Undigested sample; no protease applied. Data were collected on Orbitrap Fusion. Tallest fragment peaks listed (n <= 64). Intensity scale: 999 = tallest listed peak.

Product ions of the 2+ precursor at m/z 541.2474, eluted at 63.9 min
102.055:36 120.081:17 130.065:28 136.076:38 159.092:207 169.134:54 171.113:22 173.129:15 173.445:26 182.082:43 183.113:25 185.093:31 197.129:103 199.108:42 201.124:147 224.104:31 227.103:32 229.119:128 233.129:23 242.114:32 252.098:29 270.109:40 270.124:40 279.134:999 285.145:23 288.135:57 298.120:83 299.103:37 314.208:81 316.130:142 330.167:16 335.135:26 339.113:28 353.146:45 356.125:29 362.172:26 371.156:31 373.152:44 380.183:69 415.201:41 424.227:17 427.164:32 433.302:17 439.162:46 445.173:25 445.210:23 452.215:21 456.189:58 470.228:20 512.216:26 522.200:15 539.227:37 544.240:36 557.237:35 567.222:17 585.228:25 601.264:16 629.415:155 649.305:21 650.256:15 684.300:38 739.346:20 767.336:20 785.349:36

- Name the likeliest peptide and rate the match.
  VEWEGTTPY 0.99

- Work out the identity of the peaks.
  182.082 y1 +Y; 279.134 y2 +P; 380.183 y3 +T; 229.119 b2 +VE; 415.201 b3 +W; 544.240 b4 +E; 601.264 b5 +G; 362.172 y3-H2O; 684.300 b6-H2O; 785.349 b7-H2O; 201.124 a2; 171.113 int TP-CO; 199.108 int TP; 288.135 int EW-CO; 298.120 int EW-H2O; 316.130 int EW; 373.152 int WEG; 427.164 int EWE-H2O; 445.173 int EWE; 102.055 Imm-E; 136.076 Imm-Y; 159.092 Imm-W

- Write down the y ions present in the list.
  y1, y2 and y3.

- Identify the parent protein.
  PHD finger protein 19 (PHF19, Q5T6S3), residues 572 to 580.

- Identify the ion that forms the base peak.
  m/z: 279.134 | Ion: y2 | Description: the last 2 residues (PY), charge 1+